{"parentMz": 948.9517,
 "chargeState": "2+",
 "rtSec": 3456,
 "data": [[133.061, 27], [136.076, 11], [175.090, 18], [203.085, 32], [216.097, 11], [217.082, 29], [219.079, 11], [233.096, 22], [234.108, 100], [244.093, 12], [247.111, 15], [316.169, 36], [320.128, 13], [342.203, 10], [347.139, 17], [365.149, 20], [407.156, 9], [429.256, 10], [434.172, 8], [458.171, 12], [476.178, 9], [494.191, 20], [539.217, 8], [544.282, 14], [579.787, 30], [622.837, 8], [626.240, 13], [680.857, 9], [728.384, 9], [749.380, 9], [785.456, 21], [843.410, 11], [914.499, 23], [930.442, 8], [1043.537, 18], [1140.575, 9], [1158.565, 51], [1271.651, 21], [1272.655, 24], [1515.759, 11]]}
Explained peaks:
- 133.061: y1 +N
- 234.108: y2 +T
- 365.149: y3 +M
- 539.217: y5 +SS
- 626.240: y6 +S
- 203.085: b2 +AM
- 316.169: b3 +I
- 429.256: b4 +I
- 544.282: b5 +D
- 785.456: b7 +KL
- 914.499: b8 +E
- 1043.537: b9 +E
- 1158.565: b10 +D
- 579.787: b10++
- 1271.651: b11 +I
- 216.097: y2-H2O
- 217.082: y2-NH3
- 347.139: y3-H2O
- 434.172: y4-H2O
- 1140.575: b10-H2O
- 175.090: a2
- 219.079: SM internal
- 233.096: MT internal
- 320.128: SMT internal
- 342.203: IID internal
- 407.156: SSMT internal
- 1272.655: b11 iso1
Proposed sequence: AMIIDKLEEDISSSMTN (very strong)
Formula: C78H133N19O31S2
Calculated monoisotopic mass: 1895.8856 Da
Precursor mass error: +1.7 ppm
Backbone bonds with an ion: 13 of 16
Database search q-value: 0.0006
Source protein: Poly(rC)-binding protein 2 (PCBP2, Q15366)
Measured neutral mass: 1895.889 Da

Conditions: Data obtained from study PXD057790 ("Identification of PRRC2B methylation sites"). The biological source of the sample is Homo sapiens. The study asks whether arginines in the RG-rich regions of the human RNA-binding protein PRRC2B are methylated. HA-tagged PRRC2B was immunoprecipitated from transfected HEK 293T cells, digested with chymotrypsin and analysed by LC-MS/MS to map methylated arginines. The sample: strain: HEK 293T; extract: chymotrypsin digest. The enzyme used for digestion was chymotrypsin. Instrument used: Q Exactive. Fragmentation used: HCD.